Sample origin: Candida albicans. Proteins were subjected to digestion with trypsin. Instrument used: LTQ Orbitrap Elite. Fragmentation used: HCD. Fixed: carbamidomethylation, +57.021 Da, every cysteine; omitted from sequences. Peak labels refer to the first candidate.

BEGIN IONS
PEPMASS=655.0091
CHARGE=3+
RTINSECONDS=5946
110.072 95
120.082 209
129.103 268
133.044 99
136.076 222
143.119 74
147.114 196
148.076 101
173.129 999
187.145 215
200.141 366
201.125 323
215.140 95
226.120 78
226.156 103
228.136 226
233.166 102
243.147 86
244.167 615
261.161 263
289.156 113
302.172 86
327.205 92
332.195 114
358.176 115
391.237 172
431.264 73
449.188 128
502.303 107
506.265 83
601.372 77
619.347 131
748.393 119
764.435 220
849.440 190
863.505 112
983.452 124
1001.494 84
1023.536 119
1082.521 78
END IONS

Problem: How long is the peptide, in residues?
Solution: 17 residues.

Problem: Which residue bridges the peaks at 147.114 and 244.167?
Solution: gap=97.053; residue=proline (P); residue mass=97.053

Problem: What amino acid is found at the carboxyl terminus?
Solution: K, that is, lysine.

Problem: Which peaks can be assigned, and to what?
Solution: [(147.114, "y1 +K"), (244.167, "y2 +P"), (391.237, "y3 +F"), (506.265, "y4 +D"), (619.347, "y5 +L"), (748.393, "y6 +E"), (849.440, "y7 +T"), (201.125, "b2 +SL"), (302.172, "b3 +T"), (1001.494, "b9"), (129.103, "y1-H2O"), (226.156, "y2-H2O"), (173.129, "a2"), (187.145, "internal LT-CO"), (200.141, "internal IN-CO"), (215.140, "internal LT"), (228.136, "internal IN"), (243.147, "internal NK"), (358.176, "internal KND"), (120.082, "imm F")]

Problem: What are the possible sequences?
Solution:
#1 SLTINKNDDLTELDFPK 0.99

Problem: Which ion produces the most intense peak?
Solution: The peak at m/z 173.129 is assigned to a2, which represents the first 2 residues (SL), charge 1+, minus CO.

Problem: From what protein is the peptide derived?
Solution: Ecm33p (ECM33, A0A1D8PCY4), residues 257 to 273.

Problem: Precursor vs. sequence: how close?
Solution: Calc. m/z 655.0055, error +5.5 ppm.

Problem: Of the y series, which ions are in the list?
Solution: y1, y2, y3, y4, y5, y6 and y7.